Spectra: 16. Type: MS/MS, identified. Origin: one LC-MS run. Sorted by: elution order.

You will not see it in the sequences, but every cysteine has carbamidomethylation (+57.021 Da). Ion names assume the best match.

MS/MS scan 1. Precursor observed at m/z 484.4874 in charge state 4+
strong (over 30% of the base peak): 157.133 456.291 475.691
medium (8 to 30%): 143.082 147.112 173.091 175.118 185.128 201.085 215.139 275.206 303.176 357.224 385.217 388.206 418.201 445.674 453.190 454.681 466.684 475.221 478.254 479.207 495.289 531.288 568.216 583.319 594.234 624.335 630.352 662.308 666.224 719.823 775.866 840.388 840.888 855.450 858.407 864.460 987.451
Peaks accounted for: {"147.112": "y(1)+", "157.133": "a(2)+", "185.128": "b(2)+", "275.206": "y(2)+", "495.289": "y(4)+", "624.335": "y(5)+", "662.308": "y(11)++", "775.866": "y(13)++", "840.388": "y(14)++", "840.888": "y(14)++ isotope", "858.407": "y(7)+", "987.451": "y(8)+"}
First choice: LAAELNHAQESM(+15.99)EGYKK, probability 99%
Theoretical neutral mass: 1933.9204 Da; Precursor mass error: +0.1 ppm; Matched intensity: 26%; Backbone bonds with an ion: 10 of 16

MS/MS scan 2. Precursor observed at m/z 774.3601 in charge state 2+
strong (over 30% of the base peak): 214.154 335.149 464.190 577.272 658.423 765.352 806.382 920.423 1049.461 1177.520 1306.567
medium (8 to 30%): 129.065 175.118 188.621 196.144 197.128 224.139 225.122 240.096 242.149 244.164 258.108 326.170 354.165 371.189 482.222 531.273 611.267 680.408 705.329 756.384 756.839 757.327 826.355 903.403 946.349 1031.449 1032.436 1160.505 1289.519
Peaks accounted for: {"175.118": "y(1)+", "214.154": "a(2)+", "224.139": "b(2)-H2O+", "225.122": "b(2)-NH3+", "240.096": "int(EQ-H2O)", "242.149": "b(2)+", "258.108": "int(EQ)", "335.149": "y(2)+", "354.165": "b(3)-NH3+", "371.189": "b(3)+", "464.190": "y(3)+", "482.222": "b(4)-NH3+", "577.272": "y(4)+", "611.267": "b(5)-NH3+", "705.329": "y(5)+", "765.352": "precursor-H2O++", "806.382": "y(6)+", "826.355": "b(7)-NH3+", "903.403": "y(7)-NH3+", "920.423": "y(7)+", "1031.449": "y(8)-H2O+", "1032.436": "y(8)-NH3+", "1049.461": "y(8)+", "1160.505": "y(9)-NH3+", "1177.520": "y(9)+", "1306.567": "y(10)+"}
First choice: QLEQENTQLECR, probability 99%
Theoretical neutral mass: 1546.7046 Da; Precursor mass error: +0.7 ppm; Matched intensity: 81%; Backbone bonds with an ion: 10 of 11; Protein match: Keratin, type I cuticular Ha6 (Krt36, B1AQ75); Position in protein: 113-124

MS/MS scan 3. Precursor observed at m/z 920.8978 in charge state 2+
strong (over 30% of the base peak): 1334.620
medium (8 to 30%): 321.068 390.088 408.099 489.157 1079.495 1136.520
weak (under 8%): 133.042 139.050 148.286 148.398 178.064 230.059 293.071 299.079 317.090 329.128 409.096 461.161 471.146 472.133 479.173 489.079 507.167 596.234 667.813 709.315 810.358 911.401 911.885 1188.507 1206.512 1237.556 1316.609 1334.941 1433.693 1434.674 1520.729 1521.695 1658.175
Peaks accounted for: {"133.042": "a(1)+", "293.071": "a(2)+", "321.068": "b(2)+", "390.088": "b(3)-H2O+", "408.099": "b(3)+", "479.173": "a(4)+", "489.157": "b(4)-H2O+", "507.167": "b(4)+", "596.234": "y(5)+", "667.813": "y(13)++", "709.315": "y(6)+", "810.358": "y(7)+", "911.401": "y(8)+", "911.885": "precursor-H2O++", "1079.495": "y(10)+", "1136.520": "y(11)+", "1237.556": "y(12)+", "1316.609": "y(13)-H2O+", "1334.620": "y(13)+", "1433.693": "y(14)+", "1520.729": "y(15)+"}
First choice: CCSVPTGPATTICSSDK, probability 99%
Theoretical neutral mass: 1839.7801 Da; Precursor mass error: +0.5 ppm; Matched intensity: 85%; Backbone bonds with an ion: 10 of 16

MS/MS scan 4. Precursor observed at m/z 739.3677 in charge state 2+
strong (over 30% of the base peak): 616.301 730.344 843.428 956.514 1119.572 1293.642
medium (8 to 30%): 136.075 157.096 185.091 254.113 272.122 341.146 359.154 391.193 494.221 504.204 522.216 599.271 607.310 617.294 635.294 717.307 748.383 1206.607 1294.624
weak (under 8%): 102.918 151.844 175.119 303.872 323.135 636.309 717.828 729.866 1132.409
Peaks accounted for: {"136.075": "immonium Y", "157.096": "a(2)+", "175.119": "y(1)+", "185.091": "b(2)+", "254.113": "b(3)-H2O+", "272.122": "b(3)+", "341.146": "b(4)-H2O+", "359.154": "b(4)+", "391.193": "y(3)+", "494.221": "a(5)+", "504.204": "b(5)-H2O+", "522.216": "b(5)+", "599.271": "y(5)-NH3+", "607.310": "a(6)+", "616.301": "y(5)+", "617.294": "b(6)-H2O+", "635.294": "b(6)+", "730.344": "y(6)+", "748.383": "b(7)+", "843.428": "y(7)+", "956.514": "y(8)+", "1119.572": "y(9)+", "1206.607": "y(10)+", "1293.642": "y(11)+"}
First choice: SPSSYLLNPQSER, probability 99%
Theoretical neutral mass: 1476.7209 Da; Precursor mass error: -0.0 ppm; Matched intensity: 90%; Backbone bonds with an ion: 9 of 12; Protein match: Neutral ceramidase (Asah2, Q9JHE3); Position in protein: 234-246

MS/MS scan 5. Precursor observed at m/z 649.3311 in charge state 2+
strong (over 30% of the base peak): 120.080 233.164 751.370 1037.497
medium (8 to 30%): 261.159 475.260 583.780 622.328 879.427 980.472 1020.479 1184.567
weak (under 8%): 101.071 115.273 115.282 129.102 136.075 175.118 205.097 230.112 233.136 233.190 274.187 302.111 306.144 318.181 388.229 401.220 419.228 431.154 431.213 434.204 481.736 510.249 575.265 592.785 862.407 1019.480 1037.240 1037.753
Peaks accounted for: {"101.071": "immonium Q", "120.080": "immonium F", "175.118": "y(1)+", "205.097": "int(FG)", "230.112": "int(TQ)", "233.164": "a(2)+", "261.159": "b(2)+", "274.187": "y(2)+", "306.144": "int(FGT)", "318.181": "b(3)+", "388.229": "y(3)+", "401.220": "b(4)-H2O+", "419.228": "b(4)+", "431.213": "y(7)-H2O++", "434.204": "int(FGTQ)", "475.260": "y(4)+", "481.736": "y(8)-H2O++", "510.249": "y(9)-H2O++", "583.780": "y(10)-H2O++", "592.785": "y(10)++", "622.328": "y(5)+", "751.370": "y(6)+", "862.407": "y(7)-NH3+", "879.427": "y(7)+", "980.472": "y(8)+", "1019.480": "y(9)-H2O+", "1020.479": "y(9)-NH3+", "1037.497": "y(9)+", "1184.567": "y(10)+"}
First choice: IFGTQEFSNVR, probability 99%
Theoretical neutral mass: 1296.6463 Da; Precursor mass error: +1.1 ppm; Matched intensity: 93%; Backbone bonds with an ion: 10 of 10; Protein match: Sucrase-isomaltase, intestinal (Mgam, A0A571BF69); Position in protein: 1773-1783

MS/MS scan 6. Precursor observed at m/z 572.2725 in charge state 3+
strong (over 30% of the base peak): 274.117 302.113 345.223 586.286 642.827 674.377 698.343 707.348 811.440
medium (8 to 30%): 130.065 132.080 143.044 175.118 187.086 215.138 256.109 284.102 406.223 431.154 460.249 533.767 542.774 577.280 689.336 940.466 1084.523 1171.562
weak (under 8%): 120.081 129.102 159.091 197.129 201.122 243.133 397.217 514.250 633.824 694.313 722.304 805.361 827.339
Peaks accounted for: {"159.091": "immonium W", "175.118": "y(1)+", "197.129": "int(TI-H2O)", "201.122": "int(LS)", "215.138": "int(TI)", "243.133": "int(EL)", "274.117": "a(2)+", "284.102": "b(2)-H2O+", "302.113": "b(2)+", "345.223": "y(3)+", "397.217": "y(7)-H2O++", "406.223": "y(7)++", "431.154": "b(3)+", "460.249": "y(4)+", "533.767": "y(10)-H2O++", "542.774": "y(10)++", "577.280": "y(11)-H2O++", "586.286": "y(11)++", "633.824": "y(12)-H2O++", "642.827": "y(12)++", "674.377": "y(6)+", "698.343": "y(13)-H2O++", "707.348": "y(13)++", "811.440": "y(7)+", "1084.523": "y(10)+", "1171.562": "y(11)+"}
First choice: DWELSGSEHTIDGIR, probability 99%
Theoretical neutral mass: 1713.7958 Da; Precursor mass error: -0.1 ppm; Matched intensity: 82%; Backbone bonds with an ion: 9 of 14

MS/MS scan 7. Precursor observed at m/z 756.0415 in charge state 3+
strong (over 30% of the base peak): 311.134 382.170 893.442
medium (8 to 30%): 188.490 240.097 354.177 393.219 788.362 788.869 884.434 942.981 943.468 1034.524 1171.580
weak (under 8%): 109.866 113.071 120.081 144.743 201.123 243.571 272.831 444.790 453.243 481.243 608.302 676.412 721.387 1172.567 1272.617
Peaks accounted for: {"120.081": "immonium F", "201.123": "int(LS)", "240.097": "b(2)+", "311.134": "b(3)+", "354.177": "a(4)+", "382.170": "b(4)+", "393.219": "y(3)+", "453.243": "a(5)+", "481.243": "b(5)+", "676.412": "y(6)+", "788.362": "y(15)++", "788.869": "y(15)++ isotope", "884.434": "y(17)-H2O++", "893.442": "y(17)++", "942.981": "y(18)++", "1034.524": "y(10)+", "1171.580": "y(11)+", "1272.617": "y(12)+"}
First choice: (-17.03)-QQAAVPLSSETHGGEDVAIFAR, probability 90%
Theoretical neutral mass: 2265.1026 Da; Precursor mass error: +0.0 ppm; Matched intensity: 86%; Backbone bonds with an ion: 10 of 21; Protein match: Alkaline phosphatase (Alpi, F8VPQ6); Position in protein: 441-462

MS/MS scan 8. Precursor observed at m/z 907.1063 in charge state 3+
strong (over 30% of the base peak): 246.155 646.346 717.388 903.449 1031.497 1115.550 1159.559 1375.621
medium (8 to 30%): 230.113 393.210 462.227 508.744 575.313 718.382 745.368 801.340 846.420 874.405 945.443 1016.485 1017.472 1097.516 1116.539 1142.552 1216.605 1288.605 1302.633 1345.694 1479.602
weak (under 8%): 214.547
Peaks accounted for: {"230.113": "int(TQ)", "246.155": "y(2)+", "462.227": "y(4)+", "508.744": "b(9)++", "575.313": "y(5)+", "646.346": "y(6)+", "717.388": "y(7)+", "745.368": "b(6)+", "846.420": "y(8)+", "874.405": "b(7)+", "903.449": "y(9)+", "945.443": "b(8)+", "1016.485": "b(9)+", "1031.497": "y(10)+", "1115.550": "b(10)+", "1142.552": "y(11)-NH3+", "1159.559": "y(11)+", "1216.605": "b(11)+", "1288.605": "y(12)+", "1375.621": "y(13)+"}
First choice: CQNTKLEAAVTQSEQQGEAALTDAR, probability 99%
Theoretical neutral mass: 2718.2879 Da; Precursor mass error: +3.4 ppm; Matched intensity: 83%; Backbone bonds with an ion: 17 of 24; Protein match: Keratin, type II cuticular 87 (Krt87, Q6IMF0); Position in protein: 346-370

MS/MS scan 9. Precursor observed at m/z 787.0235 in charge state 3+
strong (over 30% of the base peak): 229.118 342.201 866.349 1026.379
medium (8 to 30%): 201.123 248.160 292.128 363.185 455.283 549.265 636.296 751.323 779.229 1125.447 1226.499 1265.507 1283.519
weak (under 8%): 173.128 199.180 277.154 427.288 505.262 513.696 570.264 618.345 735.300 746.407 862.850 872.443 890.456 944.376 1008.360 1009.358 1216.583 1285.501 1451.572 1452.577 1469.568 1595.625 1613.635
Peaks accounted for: {"201.123": "a(2)+", "229.118": "b(2)+", "248.160": "y(2)+", "277.154": "int(LY)", "292.128": "int(YQ)", "342.201": "b(3)+", "363.185": "y(3)+", "427.288": "a(4)+", "455.283": "b(4)+", "513.696": "y(8)++", "549.265": "y(4)+", "618.345": "b(5)+", "636.296": "y(5)+", "735.300": "y(12)++", "746.407": "b(6)+", "751.323": "y(6)+", "862.850": "y(15)-NH3++", "866.349": "y(7)+", "872.443": "b(8)-H2O+", "890.456": "b(8)+", "944.376": "y(16)-NH3++", "1008.360": "y(8)-H2O+", "1009.358": "y(8)-NH3+", "1026.379": "y(8)+", "1125.447": "y(9)+", "1226.499": "y(10)+", "1265.507": "y(11)-H2O+", "1283.519": "y(11)+", "1451.572": "y(12)-H2O+", "1452.577": "y(12)-NH3+", "1595.625": "y(14)-H2O+", "1613.635": "y(14)+"}
First choice: VEILYQGSWGTVCDDSWDTK, probability 99%
Theoretical neutral mass: 2358.0474 Da; Precursor mass error: +0.5 ppm; Matched intensity: 92%; Backbone bonds with an ion: 16 of 19; Protein match: Scavenger receptor cysteine-rich domain-containing protein DMBT1 (Dmbt1, Q60997); Position in protein: 893-912

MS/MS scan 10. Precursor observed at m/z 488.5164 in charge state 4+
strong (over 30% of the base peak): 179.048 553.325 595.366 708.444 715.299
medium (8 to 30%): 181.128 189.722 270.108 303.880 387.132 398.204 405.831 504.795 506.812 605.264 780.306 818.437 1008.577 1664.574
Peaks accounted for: {"270.108": "int(PGD)", "504.795": "y(9)++", "553.325": "y(10)++", "595.366": "y(5)+", "605.264": "b(5)+", "708.444": "y(6)+", "715.299": "b(6)-H2O+", "1008.577": "y(9)+"}
First choice: QSIEM(+15.99)QLPGDKIGLHLR, probability 90%
Theoretical neutral mass: 1950.0357 Da; Precursor mass error: +0.4 ppm; Matched intensity: 55%; Backbone bonds with an ion: 5 of 16; Protein match: Sucrase-isomaltase, intestinal (Mgam, A0A571BF69); Position in protein: 774-790

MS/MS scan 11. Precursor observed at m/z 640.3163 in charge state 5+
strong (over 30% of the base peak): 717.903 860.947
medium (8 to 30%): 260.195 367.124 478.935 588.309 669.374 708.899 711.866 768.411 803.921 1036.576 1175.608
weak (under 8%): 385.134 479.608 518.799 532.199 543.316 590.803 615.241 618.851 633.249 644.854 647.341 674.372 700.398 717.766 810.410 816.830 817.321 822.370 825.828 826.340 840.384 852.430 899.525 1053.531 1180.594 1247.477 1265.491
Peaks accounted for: {"260.195": "y(2)+", "385.134": "b(4)-H2O+", "478.935": "y(13)+++", "518.799": "y(9)++", "532.199": "b(5)-H2O+", "543.316": "y(5)+", "618.851": "y(11)++", "633.249": "b(11)++", "669.374": "y(12)++", "708.899": "y(13)-H2O++", "717.903": "y(13)++", "816.830": "b(15)-H2O++", "817.321": "b(15)-NH3++", "825.828": "b(15)++", "899.525": "y(8)+", "1036.576": "y(9)+", "1247.477": "b(11)-H2O+", "1265.491": "b(11)+"}
First choice: EGSEFTCPDKNPSNSIPTTVHSLRPADIK, probability 90%
Theoretical neutral mass: 3196.5459 Da; Precursor mass error: -0.2 ppm; Matched intensity: 53%; Backbone bonds with an ion: 9 of 28; Protein match: Phospholipase B1, membrane-associated (Plb1, Q3TTY0); Position in protein: 368-396

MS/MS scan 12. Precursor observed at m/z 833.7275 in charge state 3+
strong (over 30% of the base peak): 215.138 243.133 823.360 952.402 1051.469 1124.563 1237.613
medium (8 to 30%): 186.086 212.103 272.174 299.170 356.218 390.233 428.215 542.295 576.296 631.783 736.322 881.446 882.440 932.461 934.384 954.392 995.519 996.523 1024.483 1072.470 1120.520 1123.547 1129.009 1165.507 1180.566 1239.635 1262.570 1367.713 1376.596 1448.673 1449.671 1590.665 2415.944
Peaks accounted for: {"212.103": "int(PN)", "215.138": "a(2)+", "243.133": "b(2)+", "356.218": "b(3)+", "390.233": "y(4)+", "542.295": "b(4)+", "576.296": "y(6)+", "631.783": "y(12)++", "736.322": "y(7)+", "823.360": "y(8)+", "882.440": "b(16)++", "934.384": "y(9)-H2O+", "952.402": "y(9)+", "1024.483": "b(8)+", "1051.469": "y(10)+", "1072.470": "y(20)++", "1120.520": "y(21)-NH3++", "1123.547": "b(9)+", "1129.009": "y(21)++", "1165.507": "y(11)+", "1180.566": "b(10)+", "1237.613": "b(11)+", "1262.570": "y(12)+", "1376.596": "y(14)+", "1448.673": "b(13)+", "1449.671": "b(13)+ isotope"}
First choice: IEIWVMHDVGGPNVESCGEGSVK, probability 99%
Theoretical neutral mass: 2498.1570 Da; Precursor mass error: +1.5 ppm; Matched intensity: 78%; Backbone bonds with an ion: 14 of 22; Protein match: ADP-ribosyl cyclase/cyclic ADP-ribose hydrolase 2 (Bst1, Q64277); Position in protein: 215-237

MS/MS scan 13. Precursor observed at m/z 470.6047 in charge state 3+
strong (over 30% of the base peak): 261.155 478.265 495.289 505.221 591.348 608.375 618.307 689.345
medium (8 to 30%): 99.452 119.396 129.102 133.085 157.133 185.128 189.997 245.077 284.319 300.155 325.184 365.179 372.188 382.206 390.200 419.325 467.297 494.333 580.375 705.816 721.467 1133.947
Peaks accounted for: {"129.102": "y(1)-H2O+", "157.133": "int(IA-CO)", "185.128": "int(IA)", "245.077": "int(DE)", "261.155": "y(2)+", "300.155": "int(ALD)", "325.184": "b(3)+", "365.179": "b(4)-NH3+", "372.188": "y(3)-H2O+", "382.206": "b(4)+", "390.200": "y(3)+", "467.297": "a(5)+", "478.265": "b(5)-NH3+", "494.333": "int(PLGLL)", "495.289": "b(5)+", "505.221": "y(4)+", "580.375": "a(6)+", "591.348": "b(6)-NH3+", "608.375": "b(6)+", "618.307": "y(5)+", "689.345": "y(6)+", "721.467": "b(7)+"}
First choice: NPLGLLIALDENK, probability 90%; else NPLGLIIALDENK, probability 5%
Leucine and isoleucine cannot be told apart here.
Theoretical neutral mass: 1408.7926 Da; Precursor mass error: -0.2 ppm; Matched intensity: 89%; Backbone bonds with an ion: 9 of 12

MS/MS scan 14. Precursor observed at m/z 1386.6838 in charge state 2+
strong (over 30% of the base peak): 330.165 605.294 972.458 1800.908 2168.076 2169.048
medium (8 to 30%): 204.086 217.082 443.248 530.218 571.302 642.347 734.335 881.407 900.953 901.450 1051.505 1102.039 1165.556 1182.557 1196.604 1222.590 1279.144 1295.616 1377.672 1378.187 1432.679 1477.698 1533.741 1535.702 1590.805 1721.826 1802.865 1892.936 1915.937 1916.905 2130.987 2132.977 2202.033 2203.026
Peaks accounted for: {"217.082": "b(2)+", "330.165": "b(3)+", "443.248": "b(4)+", "571.302": "b(5)+", "605.294": "y(5)+", "642.347": "b(6)+", "734.335": "y(6)+", "881.407": "y(7)+", "900.953": "y(16)++", "901.450": "y(16)++ isotope", "972.458": "b(9)+", "1051.505": "y(9)+", "1165.556": "y(21)++", "1182.557": "y(10)+", "1222.590": "b(12)-NH3+", "1295.616": "y(11)+", "1377.672": "precursor-H2O++", "1378.187": "precursor-NH3++", "1432.679": "y(12)+", "1533.741": "y(13)+", "1590.805": "b(15)+", "1721.826": "b(16)+", "1800.908": "y(16)+", "1915.937": "y(17)+", "2130.987": "y(19)+", "2168.076": "b(20)+", "2202.033": "y(20)+", "2203.026": "y(20)+ isotope"}
First choice: SELIQASQDPAVTHLMGLFEPTEMK, probability 99%
Theoretical neutral mass: 2771.3510 Da; Precursor mass error: +0.7 ppm; Matched intensity: 76%; Backbone bonds with an ion: 15 of 24; Protein match: Alkaline phosphatase (Alpi, F8VPQ6); Position in protein: 271-295

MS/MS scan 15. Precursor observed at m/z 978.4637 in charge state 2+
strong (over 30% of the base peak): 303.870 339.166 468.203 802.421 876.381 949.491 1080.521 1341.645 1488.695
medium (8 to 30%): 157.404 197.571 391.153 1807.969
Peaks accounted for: {"339.166": "b(3)+", "468.203": "b(4)+", "802.421": "y(7)+", "876.381": "b(7)+", "949.491": "y(8)+", "1080.521": "y(9)+", "1341.645": "y(11)+", "1488.695": "y(12)+"}
First choice: (-17.03)-QNIEFNFMFLEDVQAK, probability 90%
Theoretical neutral mass: 1954.9135 Da; Precursor mass error: -0.3 ppm; Matched intensity: 75%; Backbone bonds with an ion: 6 of 15

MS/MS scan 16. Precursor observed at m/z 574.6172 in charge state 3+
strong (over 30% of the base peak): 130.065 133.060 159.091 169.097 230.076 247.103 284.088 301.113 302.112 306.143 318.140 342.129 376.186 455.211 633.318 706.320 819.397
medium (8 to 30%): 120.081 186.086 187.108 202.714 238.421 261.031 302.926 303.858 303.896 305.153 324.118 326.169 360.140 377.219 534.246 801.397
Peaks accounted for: {"120.081": "immonium F", "133.060": "y(1)+", "159.091": "immonium W", "169.097": "b(2)-H2O+", "186.086": "int(AN)", "187.108": "b(2)+", "230.076": "y(2)-NH3+", "247.103": "y(2)+", "301.113": "y(3)-NH3+", "302.112": "int(DW)", "306.143": "int(SAF)", "318.140": "y(3)+", "342.129": "int(EET-H2O)", "360.140": "int(EET)", "376.186": "int(FID)", "633.318": "b(6)+", "801.397": "b(7)-H2O+", "819.397": "b(7)+"}
First choice: VSAFIDWIEETIANN, probability 90%
Theoretical neutral mass: 1720.8308 Da; Precursor mass error: -0.6 ppm; Matched intensity: 66%; Backbone bonds with an ion: 6 of 14

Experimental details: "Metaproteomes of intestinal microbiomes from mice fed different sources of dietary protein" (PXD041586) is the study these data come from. Experimental condition: strain: C57BL/6J; material: feces; treatment: 20% casein protein diet. Digested with trypsin. Mass spectrometer Q Exactive HF, fragmentation HCD.